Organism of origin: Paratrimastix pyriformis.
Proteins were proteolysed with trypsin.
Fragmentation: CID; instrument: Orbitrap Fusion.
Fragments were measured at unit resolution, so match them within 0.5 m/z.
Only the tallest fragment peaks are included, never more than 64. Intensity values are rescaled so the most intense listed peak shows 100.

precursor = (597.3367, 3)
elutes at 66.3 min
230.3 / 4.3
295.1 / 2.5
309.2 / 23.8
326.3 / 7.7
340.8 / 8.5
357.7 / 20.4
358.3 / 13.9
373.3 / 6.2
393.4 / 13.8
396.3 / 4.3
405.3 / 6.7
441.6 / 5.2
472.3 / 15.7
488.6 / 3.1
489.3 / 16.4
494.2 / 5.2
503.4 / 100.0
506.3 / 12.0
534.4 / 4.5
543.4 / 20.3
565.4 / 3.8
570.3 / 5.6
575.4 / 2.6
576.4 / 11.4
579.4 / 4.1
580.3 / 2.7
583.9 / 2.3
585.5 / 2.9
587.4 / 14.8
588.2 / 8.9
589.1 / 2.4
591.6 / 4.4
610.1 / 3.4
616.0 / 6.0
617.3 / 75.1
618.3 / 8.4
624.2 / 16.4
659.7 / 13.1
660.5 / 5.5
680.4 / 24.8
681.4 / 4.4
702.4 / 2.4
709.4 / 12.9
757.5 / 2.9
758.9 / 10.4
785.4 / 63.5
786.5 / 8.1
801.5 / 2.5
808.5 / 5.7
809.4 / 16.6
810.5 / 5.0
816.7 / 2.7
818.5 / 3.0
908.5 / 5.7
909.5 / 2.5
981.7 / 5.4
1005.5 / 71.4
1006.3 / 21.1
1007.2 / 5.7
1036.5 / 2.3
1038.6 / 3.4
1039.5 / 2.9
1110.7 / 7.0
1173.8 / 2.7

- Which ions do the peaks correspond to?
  {"y3 +VVR": 373.3, "y4 +V": 472.3, "y5 +A": 543.4, "y6 +H": 680.4, "y6^2": 340.8, "y7 +E": 809.4, "y7^2": 405.3, "y8 +V": 908.5, "y9 +P": 1005.5, "y9^2": 503.4, "y11^2 +PA": 587.4, "b1 +[TMT6plex]-Q": 358.3, "b2 +M": 489.3, "b3 +Q": 617.3, "b3^2": 309.2, "b4^2 +P": 357.7, "b5 +A": 785.4, "b5^2": 393.4, "b7 +PV": 981.7, "b8 +E": 1110.7, "b9^2 +H": 624.2, "b10^2 +A": 659.7, "b11^2 +V": 709.4, "b12^2 +V": 758.9, "b13^2 +V": 808.5, "b3+i": 618.3, "y6+i": 681.4, "b5+i": 786.5, "y7+i": 810.5, "y8+i": 909.5, "y9+i": 1006.3}

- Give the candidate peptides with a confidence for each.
  [TMT6plex]-QMQPAPVEHAVVVR
How sure: secure, 99%
Alternative assignments: none close